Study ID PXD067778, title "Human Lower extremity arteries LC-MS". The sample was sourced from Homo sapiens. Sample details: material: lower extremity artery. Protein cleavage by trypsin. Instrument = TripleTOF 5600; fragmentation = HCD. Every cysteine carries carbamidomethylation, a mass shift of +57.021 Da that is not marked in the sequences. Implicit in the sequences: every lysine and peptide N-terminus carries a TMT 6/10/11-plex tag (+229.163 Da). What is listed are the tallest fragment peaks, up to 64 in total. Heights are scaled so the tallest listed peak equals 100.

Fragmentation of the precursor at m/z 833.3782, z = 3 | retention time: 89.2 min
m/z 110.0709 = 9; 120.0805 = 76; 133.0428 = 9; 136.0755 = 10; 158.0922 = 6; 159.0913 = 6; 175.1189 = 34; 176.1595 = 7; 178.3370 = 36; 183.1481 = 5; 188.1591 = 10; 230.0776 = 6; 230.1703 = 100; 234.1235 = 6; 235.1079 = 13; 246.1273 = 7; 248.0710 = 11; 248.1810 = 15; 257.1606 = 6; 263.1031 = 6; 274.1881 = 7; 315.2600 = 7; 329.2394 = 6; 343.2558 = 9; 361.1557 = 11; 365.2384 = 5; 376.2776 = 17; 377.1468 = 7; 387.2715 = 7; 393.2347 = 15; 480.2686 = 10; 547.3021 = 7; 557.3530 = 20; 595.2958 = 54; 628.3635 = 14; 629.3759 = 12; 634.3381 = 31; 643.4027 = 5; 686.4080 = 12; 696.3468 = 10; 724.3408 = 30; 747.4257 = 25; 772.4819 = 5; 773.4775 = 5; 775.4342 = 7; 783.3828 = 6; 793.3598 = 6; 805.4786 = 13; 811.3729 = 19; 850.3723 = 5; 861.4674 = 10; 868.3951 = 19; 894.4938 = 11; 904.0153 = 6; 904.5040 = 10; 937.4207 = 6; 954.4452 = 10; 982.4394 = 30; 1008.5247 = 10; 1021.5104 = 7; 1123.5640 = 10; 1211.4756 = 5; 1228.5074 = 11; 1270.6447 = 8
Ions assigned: y1 (175.1189); y2 (274.1881); y3 (387.2715); y4 (547.3021); y5 (634.3381); y6 (747.4257); y7 (894.4938); y9 (1123.5640); y10 (1270.6447); b1 (393.2347); b2 (480.2686); b3 (595.2958); b4 (724.3408); b5 (811.3729); b6 (868.3951); b7 (982.4394); b9 (1228.5074); y1-NH3 (158.0922); y2-NH3 (257.1606); b5-H2O (793.3598); b9-NH3 (1211.4756); a1 (365.2384); a4 (696.3468); a5 (783.3828); a7 (954.4452); internal-DN (230.0776); internal-DF-CO (235.1079); internal-SC (248.0710); internal-DF (263.1031); internal-ISC (361.1557); internal-FDN (377.1468); Imm-F (120.0805); Imm-C(cam) (133.0428); Imm-Y (136.0755); cleaved tag (230.1703)
Peptide: YSDESGNMDFDNFISCLVR
Conf.: 0.99
Next best: n/a
Molecular formula: C104[13C]4H161N26[15N]O37S2
Calculated monoisotopic mass: 2497.1093 Da
Mass error: +1.4 ppm
Share of listed intensity explained: 69%
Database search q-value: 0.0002
Organism: Homo sapiens
Order not shown by the fragments: M8-D9, D11-N12